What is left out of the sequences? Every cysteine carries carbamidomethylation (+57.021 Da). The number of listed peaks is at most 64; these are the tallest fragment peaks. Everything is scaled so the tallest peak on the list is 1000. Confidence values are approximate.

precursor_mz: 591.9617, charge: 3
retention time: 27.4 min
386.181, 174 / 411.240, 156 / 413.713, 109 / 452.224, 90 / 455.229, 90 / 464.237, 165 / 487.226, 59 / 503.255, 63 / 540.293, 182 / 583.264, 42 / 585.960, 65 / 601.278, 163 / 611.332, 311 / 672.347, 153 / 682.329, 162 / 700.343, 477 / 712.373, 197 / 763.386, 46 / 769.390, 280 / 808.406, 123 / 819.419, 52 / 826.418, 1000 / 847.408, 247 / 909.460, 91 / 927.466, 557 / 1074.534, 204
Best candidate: TFHTGGVFTGGTAEHVR, confident
Mass error: +2.2 ppm; Share of listed intensity explained: 97%; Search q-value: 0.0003; Protein match: DNA-directed RNA polymerase subunit beta'' (rpoC2, P56764); Location: 339-355; Taxon: Arabidopsis thaliana; Neutral mass: 1772.863 Da
Fragment ions: 826.418: y8; 927.466: y9; 700.343: b7; 611.332: y5; 769.390: y7; 847.408: b8; 1074.534: y10; 712.373: y6; 540.293: y4; 386.181: b3; 464.237: y9++; 601.278: b6; 682.329: b14++; 411.240: y3; 672.347: a7; 808.406: y8-H2O; 413.713: y8++; 909.460: y9-H2O; 455.229: y9-H2O++; 585.960: parent-H2O+++; 487.226: b4; 819.419: a8; 763.386: y15++; 583.264: b6-H2O

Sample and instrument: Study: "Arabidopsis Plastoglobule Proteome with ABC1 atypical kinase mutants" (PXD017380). The material is from Arabidopsis thaliana. Sample conditions: strain: Col-0; time: 2.5 weeks growth; medium: soil, 16 hour photoperiod. Protease used: trypsin. Acquisition instrument: Q Exactive.